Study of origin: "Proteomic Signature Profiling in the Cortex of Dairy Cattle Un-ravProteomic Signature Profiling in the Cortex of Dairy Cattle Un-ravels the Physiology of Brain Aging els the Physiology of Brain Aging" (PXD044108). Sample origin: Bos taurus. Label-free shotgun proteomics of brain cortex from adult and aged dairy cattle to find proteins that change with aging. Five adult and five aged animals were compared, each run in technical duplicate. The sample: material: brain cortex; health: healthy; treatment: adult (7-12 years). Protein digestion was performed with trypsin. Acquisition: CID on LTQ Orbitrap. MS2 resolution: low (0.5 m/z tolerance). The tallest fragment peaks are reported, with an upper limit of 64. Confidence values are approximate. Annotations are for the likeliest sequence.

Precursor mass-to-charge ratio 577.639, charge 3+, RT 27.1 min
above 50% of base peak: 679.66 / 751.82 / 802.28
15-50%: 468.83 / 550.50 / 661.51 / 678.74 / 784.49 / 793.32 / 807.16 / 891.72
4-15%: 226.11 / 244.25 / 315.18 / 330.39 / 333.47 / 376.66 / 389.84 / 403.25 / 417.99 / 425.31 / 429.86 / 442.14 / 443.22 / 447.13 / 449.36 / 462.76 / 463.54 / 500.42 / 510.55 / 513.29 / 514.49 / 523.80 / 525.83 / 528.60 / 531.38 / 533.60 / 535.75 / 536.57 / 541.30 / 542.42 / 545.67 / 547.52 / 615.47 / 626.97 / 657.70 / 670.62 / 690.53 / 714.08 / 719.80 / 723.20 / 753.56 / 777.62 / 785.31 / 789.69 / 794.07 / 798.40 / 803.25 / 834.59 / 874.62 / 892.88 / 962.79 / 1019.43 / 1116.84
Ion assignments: 463.54 y4, 550.50 y5, 678.74 y6, 777.62 y7, 834.59 y8, 417.99 y8++, 891.72 y9, 962.79 y10, 1116.84 y12, 679.66 y15++, 723.20 y16++, 751.82 y17++, 802.28 y18++, 528.60 b6, 615.47 b7, 449.36 b11++, 874.62 y9-NH3, 714.08 y16-H2O++, 510.55 y11++ or b6-H2O, 793.32 b18++ or y18-H2O++, 892.88 y9 13C
Plausible peptides:
1. KTGSPGSPGAGGVQSTSKK (prob. 99%)
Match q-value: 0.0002
Protein: Dynein light intermediate chain (DYNC1LI2, A0AAA9TTF2)
Order taken from the database: P5-G6, P8-G9, T16-K19